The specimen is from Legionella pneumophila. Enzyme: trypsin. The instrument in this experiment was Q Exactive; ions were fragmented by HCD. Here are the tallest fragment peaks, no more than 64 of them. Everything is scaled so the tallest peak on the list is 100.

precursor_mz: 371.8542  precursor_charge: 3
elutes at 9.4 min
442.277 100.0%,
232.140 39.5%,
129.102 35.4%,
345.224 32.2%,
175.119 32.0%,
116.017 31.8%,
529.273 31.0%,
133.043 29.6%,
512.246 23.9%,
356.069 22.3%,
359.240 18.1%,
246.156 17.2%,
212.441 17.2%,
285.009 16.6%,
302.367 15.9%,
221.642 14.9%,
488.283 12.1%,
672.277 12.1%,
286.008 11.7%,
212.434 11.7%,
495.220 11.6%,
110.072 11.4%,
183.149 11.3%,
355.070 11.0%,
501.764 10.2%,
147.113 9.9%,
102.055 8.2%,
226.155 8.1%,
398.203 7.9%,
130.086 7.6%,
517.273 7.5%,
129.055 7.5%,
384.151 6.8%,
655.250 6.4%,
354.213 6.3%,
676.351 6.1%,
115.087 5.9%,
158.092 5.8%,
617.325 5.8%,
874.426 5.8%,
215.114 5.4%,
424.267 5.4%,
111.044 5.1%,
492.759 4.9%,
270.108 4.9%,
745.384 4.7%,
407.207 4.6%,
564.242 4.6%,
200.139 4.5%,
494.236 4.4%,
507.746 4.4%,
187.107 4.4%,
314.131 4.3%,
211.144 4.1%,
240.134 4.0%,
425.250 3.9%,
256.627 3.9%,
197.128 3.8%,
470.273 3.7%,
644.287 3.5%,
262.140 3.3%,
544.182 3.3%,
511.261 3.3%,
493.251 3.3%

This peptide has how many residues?
Residue count: 10.

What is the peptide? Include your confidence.
KPGDNC[+57.0215]PLGR
Probability: 99%

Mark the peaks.
y4 442.277, y2 232.140, y3 345.224, y1 175.119, imm. C(cam) 133.043, b5 512.246, y4 2+ 221.642, b6 672.277, b5-NH3 495.220, b2 226.155, b4 398.203, internal-PGDN 384.151, b6-NH3 655.250, y1-NH3 158.092, y2-NH3 215.114, y4-H2O 424.267, internal-PGD 270.108, b5-H2O 494.236, y4-NH3 425.250, b5 2+ 256.627, internal-PGDNC[+57.0215] 544.182

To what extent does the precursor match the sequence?
The m/z should be 371.8538 in theory, so the error is +1.0 ppm.

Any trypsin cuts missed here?
No, none.

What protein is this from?
Acyl-coenzyme A dehydrogenase (yafH, A0A378K5Q8), residues 718 to 727 (not unique: other genes encoding it, 5).

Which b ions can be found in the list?
b2, b4, b5 and b6.